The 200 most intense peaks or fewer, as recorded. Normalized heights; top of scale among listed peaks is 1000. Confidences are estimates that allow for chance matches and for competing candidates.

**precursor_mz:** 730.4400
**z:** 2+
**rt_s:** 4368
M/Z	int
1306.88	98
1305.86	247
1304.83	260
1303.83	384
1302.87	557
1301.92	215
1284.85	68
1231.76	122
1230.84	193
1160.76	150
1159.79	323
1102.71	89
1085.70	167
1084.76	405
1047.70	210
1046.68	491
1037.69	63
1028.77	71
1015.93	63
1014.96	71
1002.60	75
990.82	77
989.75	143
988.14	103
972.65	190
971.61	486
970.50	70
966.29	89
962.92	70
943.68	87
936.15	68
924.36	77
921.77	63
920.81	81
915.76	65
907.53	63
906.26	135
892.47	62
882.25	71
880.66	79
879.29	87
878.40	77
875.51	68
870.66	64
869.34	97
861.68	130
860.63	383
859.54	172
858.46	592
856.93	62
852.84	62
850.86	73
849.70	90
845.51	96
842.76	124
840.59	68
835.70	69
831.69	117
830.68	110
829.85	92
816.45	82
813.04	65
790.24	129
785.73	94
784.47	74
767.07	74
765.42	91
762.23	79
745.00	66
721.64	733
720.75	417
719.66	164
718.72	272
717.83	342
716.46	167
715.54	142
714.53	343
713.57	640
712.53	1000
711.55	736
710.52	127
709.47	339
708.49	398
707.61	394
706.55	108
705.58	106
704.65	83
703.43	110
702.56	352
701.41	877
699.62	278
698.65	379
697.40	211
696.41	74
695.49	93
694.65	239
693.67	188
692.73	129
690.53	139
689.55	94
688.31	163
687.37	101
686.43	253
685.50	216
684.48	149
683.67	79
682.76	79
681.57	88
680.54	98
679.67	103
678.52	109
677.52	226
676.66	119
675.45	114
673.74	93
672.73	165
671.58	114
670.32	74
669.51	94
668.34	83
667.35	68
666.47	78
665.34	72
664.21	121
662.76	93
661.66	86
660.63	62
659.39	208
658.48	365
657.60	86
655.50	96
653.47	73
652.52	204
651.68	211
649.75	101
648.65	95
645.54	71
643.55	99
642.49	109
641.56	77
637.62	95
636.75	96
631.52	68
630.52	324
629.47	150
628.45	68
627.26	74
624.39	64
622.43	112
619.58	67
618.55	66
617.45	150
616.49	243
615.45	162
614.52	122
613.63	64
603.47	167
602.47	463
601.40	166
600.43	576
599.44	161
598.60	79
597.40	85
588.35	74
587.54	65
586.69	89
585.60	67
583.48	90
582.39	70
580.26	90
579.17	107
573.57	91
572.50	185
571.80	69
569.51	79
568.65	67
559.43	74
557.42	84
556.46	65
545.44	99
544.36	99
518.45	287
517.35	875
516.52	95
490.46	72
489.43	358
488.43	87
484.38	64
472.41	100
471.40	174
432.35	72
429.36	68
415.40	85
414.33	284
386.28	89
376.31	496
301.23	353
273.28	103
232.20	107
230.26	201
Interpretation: [TMT6plex]-ALGEEELLK[TMT6plex]
How sure: firm
Chemical formula: C60[13C]8H116N12[15N]2O20; Theoretical neutral mass: 1458.8699 Da; Cleavages seen: 7 of 8; Observed mass: 1458.865 Da
Annotation: 273.28 a1, 301.23 b1, 376.31 y1, 386.28 a2, 414.33 b2, 415.40 b2 isotope, 471.40 b3, 489.43 y2, 490.46 y2 isotope, 582.39 b4-H2O, 600.43 b4, 601.40 b4 isotope, 602.47 y3, 603.47 y3 isotope, 721.64 prec-H2O++, 840.59 b6-H2O, 858.46 b6, 859.54 b6 isotope, 860.63 y5, 861.68 y5 isotope, 971.61 b7, 989.75 y6, 990.82 y6 isotope, 1046.68 y7, 1047.70 y7 isotope, 1084.76 b8, 1085.70 b8 isotope, 1159.79 y8, 1160.76 y8 isotope

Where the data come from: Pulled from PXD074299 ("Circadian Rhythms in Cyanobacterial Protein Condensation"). The sample analysed here came from Synechococcus elongatus PCC 7942 = FACHB-805. Recorded for this sample: strain: PCC 7942; time: dawn; extract: insoluble pellet fraction. The proteins had been digested by trypsin. Instrument: Orbitrap Fusion Lumos (fragmentation by CID). Fragment tolerance: 0.5 m/z.